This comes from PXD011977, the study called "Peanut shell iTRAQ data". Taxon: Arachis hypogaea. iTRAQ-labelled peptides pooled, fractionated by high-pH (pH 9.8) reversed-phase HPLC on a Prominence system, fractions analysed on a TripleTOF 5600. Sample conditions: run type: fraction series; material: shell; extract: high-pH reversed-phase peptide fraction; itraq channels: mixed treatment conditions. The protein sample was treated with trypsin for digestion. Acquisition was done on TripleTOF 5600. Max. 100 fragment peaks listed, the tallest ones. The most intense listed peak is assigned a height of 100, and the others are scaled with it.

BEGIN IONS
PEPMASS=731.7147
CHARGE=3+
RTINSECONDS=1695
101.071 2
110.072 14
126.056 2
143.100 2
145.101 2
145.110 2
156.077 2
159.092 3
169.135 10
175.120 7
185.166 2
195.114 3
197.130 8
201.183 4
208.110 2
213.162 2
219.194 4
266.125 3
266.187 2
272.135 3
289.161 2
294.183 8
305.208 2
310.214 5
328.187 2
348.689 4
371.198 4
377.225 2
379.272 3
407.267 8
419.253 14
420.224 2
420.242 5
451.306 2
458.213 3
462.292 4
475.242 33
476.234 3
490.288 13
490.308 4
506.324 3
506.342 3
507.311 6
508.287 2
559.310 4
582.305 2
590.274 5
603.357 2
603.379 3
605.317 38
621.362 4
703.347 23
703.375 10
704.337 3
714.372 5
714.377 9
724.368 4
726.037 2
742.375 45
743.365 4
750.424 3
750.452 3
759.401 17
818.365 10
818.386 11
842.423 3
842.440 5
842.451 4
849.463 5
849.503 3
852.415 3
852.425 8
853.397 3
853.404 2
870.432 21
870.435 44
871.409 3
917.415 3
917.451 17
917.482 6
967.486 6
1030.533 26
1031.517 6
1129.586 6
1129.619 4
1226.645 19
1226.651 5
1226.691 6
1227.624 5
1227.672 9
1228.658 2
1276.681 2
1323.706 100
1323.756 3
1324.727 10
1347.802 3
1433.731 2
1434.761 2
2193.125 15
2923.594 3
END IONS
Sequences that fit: {"(+304.21)-NAN(+0.98)HQPPVLVDLDWNR": "confident"}
Calculated mass: 2192.1281 Da
Precursor error: -2.7 ppm
Backbone bonds with an ion: 15 of 15
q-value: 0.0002
Peak labels: 175.120 = y1, 289.161 = y2, 475.242 = y3, 590.274 = y4, 703.347 = y5, 818.386 = y6, 917.451 = y7, 1030.533 = y8, 1129.586 = y9, 1226.651 = y10, 1323.706 = y11, 852.425 = y14^2, 419.253 = b1, 490.288 = b2, 605.317 = b3, 742.375 = b4, 870.435 = b5, 967.486 = b6, 582.305 = b8^2, 1276.681 = b9, 272.135 = y2-NH3, 458.213 = y3-NH3, 1433.731 = y12-H2O, 1434.761 = y12-NH3, 724.368 = b4-H2O, 853.404 = b5-NH3, 462.292 = a2, 714.377 = a4, 842.440 = a5, 726.037 = p-NH3^3, 2193.125 = p, 195.114 = internal-PP, 266.125 = internal-HQ, 310.214 = internal-PVL, 328.187 = internal-LVD, 407.267 = internal-PPVL, 621.362 = internal-PPVLVD, 101.071 = imm(Q), 110.072 = imm(H), 159.092 = imm(W)